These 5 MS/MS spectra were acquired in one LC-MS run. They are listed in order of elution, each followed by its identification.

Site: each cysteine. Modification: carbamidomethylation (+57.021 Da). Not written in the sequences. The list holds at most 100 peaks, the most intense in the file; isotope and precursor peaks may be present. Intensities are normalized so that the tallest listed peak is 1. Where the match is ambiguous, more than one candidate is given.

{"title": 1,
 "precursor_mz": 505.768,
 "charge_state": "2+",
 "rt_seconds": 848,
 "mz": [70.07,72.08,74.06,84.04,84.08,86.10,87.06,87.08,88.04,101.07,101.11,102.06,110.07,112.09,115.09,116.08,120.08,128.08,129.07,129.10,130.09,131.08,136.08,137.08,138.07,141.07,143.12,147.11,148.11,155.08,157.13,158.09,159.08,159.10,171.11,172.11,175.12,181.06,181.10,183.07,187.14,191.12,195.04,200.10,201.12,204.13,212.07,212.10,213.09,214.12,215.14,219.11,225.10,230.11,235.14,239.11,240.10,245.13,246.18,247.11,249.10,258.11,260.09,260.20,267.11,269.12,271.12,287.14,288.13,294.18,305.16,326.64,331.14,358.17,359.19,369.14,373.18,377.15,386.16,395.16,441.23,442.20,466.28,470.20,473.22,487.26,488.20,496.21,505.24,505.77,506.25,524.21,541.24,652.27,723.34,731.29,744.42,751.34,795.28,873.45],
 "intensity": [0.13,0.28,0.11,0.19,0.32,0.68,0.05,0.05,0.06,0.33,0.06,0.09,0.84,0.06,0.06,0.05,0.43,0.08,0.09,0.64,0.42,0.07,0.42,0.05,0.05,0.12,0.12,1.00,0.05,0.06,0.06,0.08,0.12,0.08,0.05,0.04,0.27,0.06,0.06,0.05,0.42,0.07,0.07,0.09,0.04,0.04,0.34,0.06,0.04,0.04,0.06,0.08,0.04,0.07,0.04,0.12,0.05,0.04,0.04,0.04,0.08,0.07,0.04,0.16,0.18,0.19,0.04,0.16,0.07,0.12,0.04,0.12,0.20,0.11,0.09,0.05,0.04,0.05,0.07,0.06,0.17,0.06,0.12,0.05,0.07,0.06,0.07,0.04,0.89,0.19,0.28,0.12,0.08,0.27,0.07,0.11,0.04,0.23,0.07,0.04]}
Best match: HEQEQVIK [secure, 99%]
Modifications: none
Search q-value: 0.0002
From protein: MYOsin heavy chain structural genes (myo-5, Q21000)
Residues: 1084-1091
Order not fixed by the main ion series: H1-E2, Q3-E4
Assigned peaks: imm. V 72.08, imm. E-H2O 84.04, imm. K-NH3 84.08, imm. L/I 86.10, imm. Q 101.07, imm. K 101.11, imm. E 102.06, imm. H 110.07, y1-H2O 129.10, y1-NH3 130.09, y1 147.11, y1 M+1 148.11, a2 239.11, b2-H2O 249.10, y2 260.20, b2 267.11, b5²⁺ 326.64, b3-H2O 377.15, internal-QEQ 386.16, a4 496.21, p²⁺ 505.77, b4 524.21, b5 652.27, a6 723.34, y6 744.42, b6 751.34

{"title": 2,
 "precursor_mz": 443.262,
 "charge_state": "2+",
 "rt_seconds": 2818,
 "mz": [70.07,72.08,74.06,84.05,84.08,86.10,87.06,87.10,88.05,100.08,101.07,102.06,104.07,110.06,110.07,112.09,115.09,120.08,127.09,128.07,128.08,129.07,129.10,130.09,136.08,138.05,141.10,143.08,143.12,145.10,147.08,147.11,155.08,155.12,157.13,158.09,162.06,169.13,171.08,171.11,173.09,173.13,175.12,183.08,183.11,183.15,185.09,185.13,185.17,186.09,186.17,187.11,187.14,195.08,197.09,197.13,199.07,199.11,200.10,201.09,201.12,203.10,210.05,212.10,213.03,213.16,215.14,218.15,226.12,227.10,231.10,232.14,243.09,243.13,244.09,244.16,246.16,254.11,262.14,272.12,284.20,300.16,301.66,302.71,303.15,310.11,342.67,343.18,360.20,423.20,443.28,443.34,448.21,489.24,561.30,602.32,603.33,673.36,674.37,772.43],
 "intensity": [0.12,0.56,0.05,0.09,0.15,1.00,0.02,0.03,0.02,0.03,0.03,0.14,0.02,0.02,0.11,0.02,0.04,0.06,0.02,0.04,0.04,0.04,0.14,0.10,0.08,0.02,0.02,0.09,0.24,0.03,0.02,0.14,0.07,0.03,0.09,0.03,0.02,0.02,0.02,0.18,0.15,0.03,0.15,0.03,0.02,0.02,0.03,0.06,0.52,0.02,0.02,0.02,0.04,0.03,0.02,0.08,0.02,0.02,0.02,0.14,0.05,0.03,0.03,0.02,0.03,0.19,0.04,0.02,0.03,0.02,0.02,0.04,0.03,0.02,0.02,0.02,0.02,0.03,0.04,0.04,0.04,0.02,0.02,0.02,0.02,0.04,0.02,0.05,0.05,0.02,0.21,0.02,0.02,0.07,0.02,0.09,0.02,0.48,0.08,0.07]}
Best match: IVALENAR [secure, 99%]
Modifications: none
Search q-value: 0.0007
From protein: Myosin-2 (myo-2, P12845)
Residues: 1427-1434
Order not fixed by the main ion series: none
Assigned peaks: imm. V 72.08, imm. E-H2O 84.05, imm. L/I 86.10, imm. N 87.06, imm. L/I M+1 87.10, imm. E 102.06, imm. R-NH3 112.09, internal-VA-CO 143.12, internal-AL-CO 157.13, y1-NH3 158.09, internal-VA 171.11, y1 175.12, internal-AL 185.13, a2 185.17, internal-NA 186.09, a2 M+1 186.17, b2 213.16, internal-LE-CO 215.14, internal-LE 243.13, internal-EN 244.09, y2 246.16, b3 284.20, y5²⁺ 301.66, y3 360.20, y4 489.24, y5 602.32, y5 M+1 603.33, y6 673.36, y6 M+1 674.37, y7 772.43

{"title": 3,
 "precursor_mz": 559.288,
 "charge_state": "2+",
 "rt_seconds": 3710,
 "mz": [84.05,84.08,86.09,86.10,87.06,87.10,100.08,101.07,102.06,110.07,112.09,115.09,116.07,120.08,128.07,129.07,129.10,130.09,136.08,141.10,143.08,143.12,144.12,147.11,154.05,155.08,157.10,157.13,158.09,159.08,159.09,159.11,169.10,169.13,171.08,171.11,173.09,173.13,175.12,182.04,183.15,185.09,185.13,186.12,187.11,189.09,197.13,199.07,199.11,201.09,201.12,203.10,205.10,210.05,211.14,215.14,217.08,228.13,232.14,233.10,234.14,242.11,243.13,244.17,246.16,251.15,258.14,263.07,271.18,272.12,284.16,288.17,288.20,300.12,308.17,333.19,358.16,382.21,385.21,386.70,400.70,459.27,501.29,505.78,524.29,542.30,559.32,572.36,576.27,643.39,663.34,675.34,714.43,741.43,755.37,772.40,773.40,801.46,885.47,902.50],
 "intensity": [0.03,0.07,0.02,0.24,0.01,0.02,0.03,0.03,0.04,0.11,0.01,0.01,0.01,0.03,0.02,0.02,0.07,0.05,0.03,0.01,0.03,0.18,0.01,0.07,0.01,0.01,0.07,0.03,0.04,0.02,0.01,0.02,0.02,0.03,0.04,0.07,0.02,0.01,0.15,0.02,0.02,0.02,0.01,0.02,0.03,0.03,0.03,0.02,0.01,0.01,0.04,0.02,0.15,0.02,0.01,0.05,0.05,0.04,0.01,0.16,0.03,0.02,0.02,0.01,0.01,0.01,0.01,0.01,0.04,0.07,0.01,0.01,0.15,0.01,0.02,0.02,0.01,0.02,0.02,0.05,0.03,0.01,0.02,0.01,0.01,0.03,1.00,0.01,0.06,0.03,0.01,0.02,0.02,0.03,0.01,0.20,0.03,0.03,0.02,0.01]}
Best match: TMIPVSENAR [secure, 99%]
Modifications: none
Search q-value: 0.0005
From protein: Mitotic chromosome and X-chromosome-associated protein mix-1 (mix-1, Q09591)
Residues: 581-590
Order not fixed by the main ion series: T1-M2, S6-N8
Assigned peaks: imm. E-H2O 84.05, imm. L/I 86.10, imm. N 87.06, imm. L/I M+1 87.10, imm. E 102.06, imm. R-NH3 112.09, y1-NH3 158.09, y1 175.12, a2 205.10, b2 233.10, y2 246.16, internal-PVS 284.16, y7²⁺ 386.70, b5-H2O 524.29, b5 542.30, y5 576.27, y6 675.34, y7-NH3 755.37, y7 772.40, y7 M+1 773.40, y8 885.47

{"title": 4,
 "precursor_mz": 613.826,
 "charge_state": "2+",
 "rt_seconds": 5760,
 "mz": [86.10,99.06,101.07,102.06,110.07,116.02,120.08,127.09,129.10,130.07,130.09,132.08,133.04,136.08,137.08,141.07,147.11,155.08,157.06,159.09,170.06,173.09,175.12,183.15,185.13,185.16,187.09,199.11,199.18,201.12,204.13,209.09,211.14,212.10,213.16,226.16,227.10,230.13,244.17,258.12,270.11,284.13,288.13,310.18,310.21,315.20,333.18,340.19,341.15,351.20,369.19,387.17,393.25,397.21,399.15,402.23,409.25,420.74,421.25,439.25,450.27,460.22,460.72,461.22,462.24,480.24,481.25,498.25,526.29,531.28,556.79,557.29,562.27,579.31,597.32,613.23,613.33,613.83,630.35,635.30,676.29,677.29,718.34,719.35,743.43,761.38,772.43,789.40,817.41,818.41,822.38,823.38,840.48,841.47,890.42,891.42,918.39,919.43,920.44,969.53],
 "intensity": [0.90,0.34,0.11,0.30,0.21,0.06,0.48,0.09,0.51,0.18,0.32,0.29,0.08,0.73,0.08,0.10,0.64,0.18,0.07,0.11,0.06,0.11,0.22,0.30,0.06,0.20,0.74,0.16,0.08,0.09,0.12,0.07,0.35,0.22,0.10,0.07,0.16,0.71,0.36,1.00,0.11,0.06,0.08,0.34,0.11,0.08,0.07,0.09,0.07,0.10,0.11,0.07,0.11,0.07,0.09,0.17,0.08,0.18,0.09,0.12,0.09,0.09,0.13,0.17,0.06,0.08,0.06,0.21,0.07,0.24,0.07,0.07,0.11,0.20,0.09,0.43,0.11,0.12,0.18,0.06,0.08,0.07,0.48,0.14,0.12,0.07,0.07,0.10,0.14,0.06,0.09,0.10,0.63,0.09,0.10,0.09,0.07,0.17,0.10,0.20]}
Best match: AWEPLVESAPK [secure, 99%]
Modifications: none
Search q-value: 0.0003
From protein: Probable NADH dehydrogenase [ubiquinone] 1 alpha subcomplex subunit 5 (ndua-5, Q18359)
Residues: 133-143
Order not fixed by the main ion series: A1-W2
Assigned peaks: imm. L/I 86.10, imm. E 102.06, y1-H2O 129.10, y1-NH3 130.09, y1 147.11, imm. W 159.09, y2-H2O 226.16, a2 230.13, y2 244.17, b2 258.12, internal-PLV 310.21, y3 315.20, internal-EPL 340.19, b3 387.17, y4 402.23, y8²⁺ 420.74, y8²⁺ M+1 421.25, internal-EPLV 439.25, internal-PLVES 526.29, y5 531.28, internal-PLVESA 597.32, p²⁺ 613.83, y6 630.35, y7 743.43, y8 840.48, y9 969.53

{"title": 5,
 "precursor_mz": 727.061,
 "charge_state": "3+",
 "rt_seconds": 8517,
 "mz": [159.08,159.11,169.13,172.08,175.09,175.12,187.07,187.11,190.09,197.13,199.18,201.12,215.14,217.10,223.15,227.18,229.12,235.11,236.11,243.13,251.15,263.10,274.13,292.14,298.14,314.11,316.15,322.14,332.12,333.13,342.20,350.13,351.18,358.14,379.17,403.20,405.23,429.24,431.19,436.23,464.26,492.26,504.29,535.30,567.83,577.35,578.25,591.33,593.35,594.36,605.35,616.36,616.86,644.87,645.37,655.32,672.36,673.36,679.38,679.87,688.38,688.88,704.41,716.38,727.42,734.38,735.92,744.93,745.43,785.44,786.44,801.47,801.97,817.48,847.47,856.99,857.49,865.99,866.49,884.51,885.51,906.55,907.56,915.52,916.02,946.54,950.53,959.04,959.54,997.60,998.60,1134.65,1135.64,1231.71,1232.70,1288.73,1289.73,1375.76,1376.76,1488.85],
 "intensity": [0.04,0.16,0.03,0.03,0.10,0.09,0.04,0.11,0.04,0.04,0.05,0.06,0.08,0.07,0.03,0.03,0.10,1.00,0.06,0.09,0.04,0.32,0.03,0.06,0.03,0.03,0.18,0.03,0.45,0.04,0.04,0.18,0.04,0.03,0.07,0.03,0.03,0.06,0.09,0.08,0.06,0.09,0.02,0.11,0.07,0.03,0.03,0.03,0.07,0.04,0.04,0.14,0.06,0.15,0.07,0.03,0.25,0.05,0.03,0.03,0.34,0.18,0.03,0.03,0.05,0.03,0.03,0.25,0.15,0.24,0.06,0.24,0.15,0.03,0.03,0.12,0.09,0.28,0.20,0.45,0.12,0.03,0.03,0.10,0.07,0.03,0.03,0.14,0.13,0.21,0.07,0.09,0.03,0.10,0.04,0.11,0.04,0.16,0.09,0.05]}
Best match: DFSVELLSGPHIVLHVNFR [secure, 99%]
Modifications: none
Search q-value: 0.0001
From protein: Probable galaptin lec-8 (lec-8, Q09610)
Residues: 38-56
Order not fixed by the main ion series: D1-F2, N17-F18
Assigned peaks: internal-SV-CO 159.11, y1 175.12, internal-SV 187.11, internal-LL-CO 199.18, internal-LS 201.12, internal-EL-CO 215.14, internal-HI-CO 223.15, internal-LL 227.18, internal-VE 229.12, a2 235.11, a2 M+1 236.11, internal-EL 243.13, internal-HI 251.15, b2 263.10, internal-GPH 292.14, internal-SVE-H2O 298.14, internal-SVE 316.15, a3 322.14, b3-H2O 332.12, b3-H2O M+1 333.13, internal-VEL 342.20, b3 350.13, internal-HVN 351.18, internal-SGPH 379.17, internal-GPHI 405.23, internal-SVEL 429.24, b4-H2O 431.19, y3 436.23, internal-LHVN 464.26, y4 535.30, y9²⁺ 567.83, b5 578.25, y10²⁺ 616.36, y10²⁺ M+1 616.86, y11²⁺ 644.87, y11²⁺ M+1 645.37, y5 672.36, y5 M+1 673.36, y12-H2O²⁺ 679.38, y12²⁺ 688.38, y12²⁺ M+1 688.88, y13-H2O²⁺ 735.92, y13²⁺ 744.93, y13²⁺ M+1 745.43, y6 785.44, y6 M+1 786.44, y14²⁺ 801.47, y14²⁺ M+1 801.97, y15-H2O²⁺ 856.99, y15-H2O²⁺ M+1 857.49, y15²⁺ 865.99, y15²⁺ M+1 866.49, y7 884.51, y7 M+1 885.51, y16²⁺ 915.52, y16²⁺ M+1 916.02, y17²⁺ 959.04, y17²⁺ M+1 959.54, y8 997.60, y8 M+1 998.60, y9 1134.65, y10 1231.71, y10 M+1 1232.70, y11 1288.73, y11 M+1 1289.73, y12 1375.76, y12 M+1 1376.76, y13 1488.85

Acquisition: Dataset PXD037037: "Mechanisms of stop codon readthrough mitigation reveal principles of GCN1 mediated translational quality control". The study covers Caenorhabditis elegans and Homo sapiens. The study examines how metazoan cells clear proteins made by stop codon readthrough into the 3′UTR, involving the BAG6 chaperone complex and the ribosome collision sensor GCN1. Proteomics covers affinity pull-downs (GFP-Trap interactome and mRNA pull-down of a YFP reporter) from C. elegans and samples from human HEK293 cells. Peptides were generated by digestion with trypsin. These are HCD spectra acquired on Q Exactive HF.